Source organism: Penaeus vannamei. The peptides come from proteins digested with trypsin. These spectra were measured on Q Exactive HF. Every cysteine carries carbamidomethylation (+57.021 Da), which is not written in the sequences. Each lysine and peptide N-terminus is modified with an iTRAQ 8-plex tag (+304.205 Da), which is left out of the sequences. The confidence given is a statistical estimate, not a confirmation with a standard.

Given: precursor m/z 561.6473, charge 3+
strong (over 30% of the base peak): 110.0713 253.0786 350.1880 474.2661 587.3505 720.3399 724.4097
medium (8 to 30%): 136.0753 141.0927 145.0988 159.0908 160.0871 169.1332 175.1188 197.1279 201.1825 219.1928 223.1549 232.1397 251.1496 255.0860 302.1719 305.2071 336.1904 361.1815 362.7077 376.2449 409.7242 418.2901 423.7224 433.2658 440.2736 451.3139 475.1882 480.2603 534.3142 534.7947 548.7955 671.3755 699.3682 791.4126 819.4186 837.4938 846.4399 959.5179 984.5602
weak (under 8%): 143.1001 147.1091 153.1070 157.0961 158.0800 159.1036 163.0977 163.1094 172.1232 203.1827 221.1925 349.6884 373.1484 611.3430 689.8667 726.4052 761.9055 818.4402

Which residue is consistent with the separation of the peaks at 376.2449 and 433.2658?
The difference is 57.0209, which corresponds to glycine (G), residue mass 57.0215.

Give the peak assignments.
175.1188 y1 +R | 232.1397 y2 +G | 361.1815 y3 +E | 474.2661 y4 +L | 587.3505 y5 +L | 724.4097 y6 +H | 362.7077 y6 2+ | 837.4938 y7 +L | 984.5602 y8 +F | 376.2449 b1 +A | 433.2658 b2 +G | 699.3682 b4 +EH | 350.1880 b4 2+ | 846.4399 b5 +F | 423.7224 b5 2+ | 959.5179 b6 +L | 480.2603 b6 2+ | 548.7955 b7 2+ +H | 726.4052 b10 2+ +LLE | 534.3142 a3 | 671.3755 a4 | 818.4402 a5 | 223.1549 LH-CO internal | 251.1496 LH internal | 110.0713 imm H

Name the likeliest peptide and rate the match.
AGEHFLHLLEGR - high

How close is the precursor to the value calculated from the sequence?
Error in ppm: -0.4 (calculated m/z 561.6475).

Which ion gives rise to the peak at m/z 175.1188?
That's y1 at m/z 175.1188, in other words the last residue (R), charge 1+.

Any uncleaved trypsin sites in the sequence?
No site was missed.

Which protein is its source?
Putative caprin-1-like isoform X2 (C7M84_000474, A0A423TWD5), residues 179 to 190.